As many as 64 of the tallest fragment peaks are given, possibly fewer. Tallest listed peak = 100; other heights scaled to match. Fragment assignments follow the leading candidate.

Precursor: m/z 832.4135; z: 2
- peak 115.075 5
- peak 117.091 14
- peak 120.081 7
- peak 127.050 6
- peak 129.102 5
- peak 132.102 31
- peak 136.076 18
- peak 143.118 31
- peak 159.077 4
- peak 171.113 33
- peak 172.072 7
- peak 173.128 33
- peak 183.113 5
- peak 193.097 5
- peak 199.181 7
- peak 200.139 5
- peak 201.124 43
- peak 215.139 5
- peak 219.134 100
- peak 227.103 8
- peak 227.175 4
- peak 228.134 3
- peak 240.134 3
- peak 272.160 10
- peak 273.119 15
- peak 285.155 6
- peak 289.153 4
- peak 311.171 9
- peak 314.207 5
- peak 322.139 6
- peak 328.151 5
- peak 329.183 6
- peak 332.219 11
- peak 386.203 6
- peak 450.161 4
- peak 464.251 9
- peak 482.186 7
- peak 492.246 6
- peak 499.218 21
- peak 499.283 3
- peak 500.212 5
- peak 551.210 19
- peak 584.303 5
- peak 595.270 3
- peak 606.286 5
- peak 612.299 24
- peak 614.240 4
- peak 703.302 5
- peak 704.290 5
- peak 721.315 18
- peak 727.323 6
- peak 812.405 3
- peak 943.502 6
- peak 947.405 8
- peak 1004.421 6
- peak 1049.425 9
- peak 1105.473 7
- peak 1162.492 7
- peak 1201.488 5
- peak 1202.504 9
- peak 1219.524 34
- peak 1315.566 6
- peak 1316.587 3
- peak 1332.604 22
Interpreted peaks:
- y1, 132.102
- imm. Y, 136.076
- a2, 143.118
- int TG, 159.077
- b2, 171.113
- int GN, 172.072
- int II-CO, 199.181
- int NI-CO, 200.139
- y2-H2O, 201.124
- y2, 219.134
- int PE, 227.103
- int II, 227.175
- int NI, 228.134
- b3, 272.160
- int TGN, 273.119
- int GNI, 285.155
- b4-H2O, 311.171
- y3-H2O, 314.207
- int TGY, 322.139
- int PET, 328.151
- b4, 329.183
- y3, 332.219
- int TGNI, 386.203
- int GYND, 450.161
- a5, 464.251
- b5, 492.246
- int PETGN, 499.218
- b6, 606.286
- int PETGNI, 612.299
- b7-H2O, 703.302
- b7-NH3, 704.290
- b7, 721.315
- y9, 943.502
- b9, 947.405
- b11, 1105.473
- b12-NH3, 1202.504
- b12, 1219.524
- b13-NH3, 1315.566
- b13, 1332.604
Call: AVTGYNDPETGNIISL, 0.99
Calculated monoisotopic mass: 1662.8101 Da | Precursor mass error: +1.4 ppm | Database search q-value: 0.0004 | Source protein: Desmoplakin (DSP, P15924) | Protein positions: 2335-2350 | Peptide ends: one end was not made by the enzyme

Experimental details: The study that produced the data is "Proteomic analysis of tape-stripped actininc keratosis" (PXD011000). organism=Homo sapiens. The sample: material: skin stratum corneum (tape strip); clinical group: normal skin. Protein cleavage by trypsin. Note that the data were acquired on Q Exactive with HCD fragmentation.